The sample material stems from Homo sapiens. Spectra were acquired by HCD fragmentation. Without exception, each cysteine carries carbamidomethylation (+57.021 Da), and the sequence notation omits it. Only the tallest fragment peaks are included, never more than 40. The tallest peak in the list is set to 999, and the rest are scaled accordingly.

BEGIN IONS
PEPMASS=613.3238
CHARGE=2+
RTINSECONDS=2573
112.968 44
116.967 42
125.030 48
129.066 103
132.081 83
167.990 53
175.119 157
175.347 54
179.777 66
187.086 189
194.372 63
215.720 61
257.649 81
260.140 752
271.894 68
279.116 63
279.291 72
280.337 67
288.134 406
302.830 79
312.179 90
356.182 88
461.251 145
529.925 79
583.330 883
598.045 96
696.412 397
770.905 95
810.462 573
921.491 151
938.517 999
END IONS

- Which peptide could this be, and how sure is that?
  TWQNLGTLHR
Assignment confidence: 99%

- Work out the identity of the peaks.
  {"175.119": "y1", "312.179": "y2", "583.330": "y5", "696.412": "y6", "810.462": "y7", "938.517": "y8", "288.134": "b2", "921.491": "y8-NH3", "461.251": "y8-NH3++", "260.140": "a2"}

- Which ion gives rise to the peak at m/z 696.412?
  The peak at m/z 696.412 comes from y6, that is, the last 6 residues (LGTLHR), charge 1+.